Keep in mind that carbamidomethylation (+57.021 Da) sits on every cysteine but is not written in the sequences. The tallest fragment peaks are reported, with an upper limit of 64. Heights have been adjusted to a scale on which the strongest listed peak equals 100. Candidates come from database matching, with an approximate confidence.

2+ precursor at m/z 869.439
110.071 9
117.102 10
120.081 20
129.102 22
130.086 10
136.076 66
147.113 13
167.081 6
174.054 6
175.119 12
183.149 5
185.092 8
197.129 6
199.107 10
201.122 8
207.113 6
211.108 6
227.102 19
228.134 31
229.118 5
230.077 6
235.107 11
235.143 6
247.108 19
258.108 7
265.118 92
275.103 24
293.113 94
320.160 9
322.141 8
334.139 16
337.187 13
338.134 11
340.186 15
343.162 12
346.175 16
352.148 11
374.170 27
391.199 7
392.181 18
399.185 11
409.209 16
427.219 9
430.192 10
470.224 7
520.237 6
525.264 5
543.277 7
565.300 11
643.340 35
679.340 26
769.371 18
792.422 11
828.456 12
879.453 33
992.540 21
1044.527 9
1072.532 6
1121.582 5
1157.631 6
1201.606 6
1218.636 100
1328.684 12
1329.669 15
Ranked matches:
- EYVQPELSINDLW(+3.99)K 0.90
Modified residues: oxidation to kynurenine on W13; Theoretical neutral mass: 1736.8621 Da; Share of listed intensity explained: 70%; Cleavages seen: 11 of 13; Precursor neutral mass: 1736.863 Da
Ions assigned: {"129.102": "y1-H2O", "130.086": "y1-NH3", "136.076": "imm(Y)", "147.113": "y1", "199.107": "int. PE-CO", "201.122": "int. LS", "227.102": "int. PE", "228.134": "int. VQ", "229.118": "int. DL", "230.077": "int. ND", "265.118": "a2", "275.103": "b2-H2O", "293.113": "b2", "320.160": "y2-NH3", "337.187": "y2", "340.186": "int. PEL", "343.162": "int. IND", "374.170": "b3-H2O", "391.199": "int. YVQ", "392.181": "b3", "427.219": "int. PELS", "430.192": "int. SIND", "520.237": "b4", "565.300": "y4", "679.340": "y5", "792.422": "y6", "879.453": "y7", "992.540": "y8", "1121.582": "y9", "1201.606": "y10-NH3", "1218.636": "y10", "1328.684": "y11-H2O", "1329.669": "y11-NH3"}

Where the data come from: Species listed for the study: Spodoptera frugiperda and Trichoplusia ni. Experimental condition: strain: Sf21; material: cells; extract: tryptic peptides, high pH reversed-phase prefractionated; method: MaxQuant Andromeda peak list, HCD FTMS. The proteins underwent trypsin digestion. Note that fragments of known charge are reported as if singly charged.